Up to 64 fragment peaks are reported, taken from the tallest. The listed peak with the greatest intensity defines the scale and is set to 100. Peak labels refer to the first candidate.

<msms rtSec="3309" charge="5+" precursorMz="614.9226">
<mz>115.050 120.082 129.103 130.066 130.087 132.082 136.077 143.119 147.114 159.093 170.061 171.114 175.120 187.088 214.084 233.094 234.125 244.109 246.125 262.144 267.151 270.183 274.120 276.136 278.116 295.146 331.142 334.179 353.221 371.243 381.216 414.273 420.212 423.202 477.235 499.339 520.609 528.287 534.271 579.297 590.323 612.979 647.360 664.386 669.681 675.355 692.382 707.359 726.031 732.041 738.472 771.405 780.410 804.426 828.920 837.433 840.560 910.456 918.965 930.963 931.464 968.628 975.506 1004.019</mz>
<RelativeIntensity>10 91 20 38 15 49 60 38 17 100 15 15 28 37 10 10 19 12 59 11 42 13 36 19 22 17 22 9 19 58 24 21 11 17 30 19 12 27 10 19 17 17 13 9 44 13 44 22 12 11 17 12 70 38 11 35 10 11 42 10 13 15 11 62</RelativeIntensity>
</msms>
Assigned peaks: 159.093 (imm. W); 120.082 (imm. F); 780.410 (y14 2+); 1004.019 (y18 2+); 136.077 (imm. Y); 246.125 (int SW-CO); 692.382 (b6); 669.681 (y18 3+); 267.151 (a2); 918.965 (y16 2+); 143.119 (int GL-CO); 274.120 (int SW); 837.433 (y15 2+); 278.116 (int YN); 331.142 (int SWG); 276.136 (int FQ); 579.297 (b5); 612.979 (y16 3+); 295.146 (b2); 423.202 (b3); 171.114 (int GL); 270.183 (int VGL); 675.355 (b6-NH3); 520.609 (y14 3+); 244.109 (int WG); 771.405 (y14-H2O 2+); 828.920 (y15-NH3 2+); 910.456 (y16-NH3 2+); 975.506 (y17 2+); 334.179 (int GLY); 664.386 (a6)
Putative peptide: FFQVGLVSWGLYNPC[Carbamidomethyl]LGSADKNSRKRA
Chance of being right: 0.90
Other possibilities: none found
Modified residues: carbamidomethylation on C15; Precursor error: +5.2 ppm; Explained intensity: 59%; Precursor neutral mass: 3069.577 Da; Stretches of unproven order: V4-G5, V7-W9, P14-A27

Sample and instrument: The sample originates from Homo sapiens. How were the ions fragmented? By HCD.